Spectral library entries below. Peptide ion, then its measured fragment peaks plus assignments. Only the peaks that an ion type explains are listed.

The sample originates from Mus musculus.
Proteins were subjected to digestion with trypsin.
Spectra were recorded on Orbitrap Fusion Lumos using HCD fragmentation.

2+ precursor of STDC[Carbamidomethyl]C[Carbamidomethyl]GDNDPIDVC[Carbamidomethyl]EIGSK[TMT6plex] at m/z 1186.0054
133.043: 10 imm. C(cam),
171.076: 4 b2-H2O,
189.087: 4 b2,
230.170: 25 tag ion,
248.070: 4 int DC[Carbamidomethyl]-CO,
276.065: 9 int DC[Carbamidomethyl],
286.104: 10 b3-H2O,
290.081: 5 int C[Carbamidomethyl]E,
304.114: 7 b3,
321.069: 9 int C[Carbamidomethyl]C[Carbamidomethyl],
326.171: 18 int DPI,
333.086: 8 int C[Carbamidomethyl]GD,
376.276: 22 y1,
378.090: 3 int C[Carbamidomethyl]C[Carbamidomethyl]G,
425.240: 6 int PIDV,
436.096: 4 int DC[Carbamidomethyl]C[Carbamidomethyl],
446.134: 4 b4-H2O,
447.130: 6 int C[Carbamidomethyl]GDN,
463.308: 20 y2,
464.145: 7 b4,
493.117: 9 int DC[Carbamidomethyl]C[Carbamidomethyl]G,
520.330: 100 y3,
633.414: 45 y4,
714.313: 7 int PIDVC[Carbamidomethyl]E,
744.446: 8 y5-H2O,
762.456: 29 y5,
796.224: 4 b7,
904.476: 5 y6-H2O,
905.459: 4 y6-NH3,
922.486: 83 y6,
1008.267: 4 b9-NH3,
1021.555: 47 y7,
1025.293: 4 b9,
1118.570: 5 y8-H2O,
1136.582: 63 y8,
1249.666: 9 y9,
1328.707: 9 y10-H2O,
1346.719: 91 y10,
1461.745: 11 y11,
1575.787: 5 y12,
1747.840: 4 y14
Confidence in the match: 0.99

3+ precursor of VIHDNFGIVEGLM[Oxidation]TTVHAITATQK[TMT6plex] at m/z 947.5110
181.108: 15 int HA-CO,
185.165: 10 a2,
209.103: 24 int HA,
230.077: 6 int DN,
230.170: 33 tag ion,
234.124: 7 int NF-CO,
237.135: 5 int VH,
251.150: 8 int IH,
253.093: 52 int HD,
262.119: 8 int NF,
286.140: 6 int VEG,
319.140: 7 int NFG,
322.187: 7 int HAI,
332.208: 13 b3-H2O,
350.219: 35 b3,
366.177: 9 int IHD,
367.136: 18 int HDN,
376.276: 36 y1,
434.167: 9 int DNFG,
465.246: 16 b4,
504.335: 27 y2,
514.205: 12 int HDNF,
549.827: 11 y8^2,
579.289: 14 b5,
605.382: 57 y3,
676.419: 46 y4,
698.362: 7 a6,
726.357: 16 b6,
755.384: 5 a7,
759.456: 7 y5-H2O,
766.353: 12 b7-NH3,
777.467: 100 y5,
783.378: 31 b7,
868.468: 8 a8,
890.551: 83 y6,
896.462: 22 b8,
961.587: 85 y7,
995.530: 13 b9,
1080.636: 6 y8-H2O,
1098.646: 70 y8,
1124.573: 10 b10,
1181.594: 13 b11,
1197.715: 18 y9,
1294.677: 8 b12,
1298.763: 9 y10,
1399.809: 7 y11,
1400.810: 9 y11 13C,
1482.846: 12 y12-CH4SO
Confidence in the match: 0.99

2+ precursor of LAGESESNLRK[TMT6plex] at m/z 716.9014
157.133: 35 a2,
185.128: 31 b2,
187.071: 11 int GE,
217.082: 11 int ES,
230.170: 86 tag ion,
242.150: 29 b3,
258.108: 10 int AGE,
274.103: 9 int GES,
376.276: 78 y1,
423.771: 64 y5^2,
488.293: 8 y6^2,
515.350: 41 y2-NH3,
531.809: 86 y7^2,
532.376: 7 y2,
596.330: 8 y8^2,
616.326: 7 y9-NH3^2,
624.840: 54 y9^2,
628.434: 29 y3-NH3,
651.354: 7 y10-H2O^2,
651.846: 8 y10-NH3^2,
660.359: 100 y10^2,
707.896: 59 precursor-H2O^2,
708.389: 26 precursor-NH3^2,
742.477: 34 y4-NH3,
759.503: 8 y4,
829.508: 66 y5-NH3,
846.535: 32 y5,
958.550: 25 y6-NH3,
975.577: 20 y6,
1029.530: 7 a10,
1045.582: 44 y7-NH3,
1057.526: 30 b10,
1062.609: 57 y7,
1174.625: 7 y8-NH3,
1191.650: 15 y8,
1231.647: 26 y9-NH3,
1248.672: 80 y9,
1302.682: 12 y10-NH3,
1319.710: 47 y10
Confidence in the match: 0.99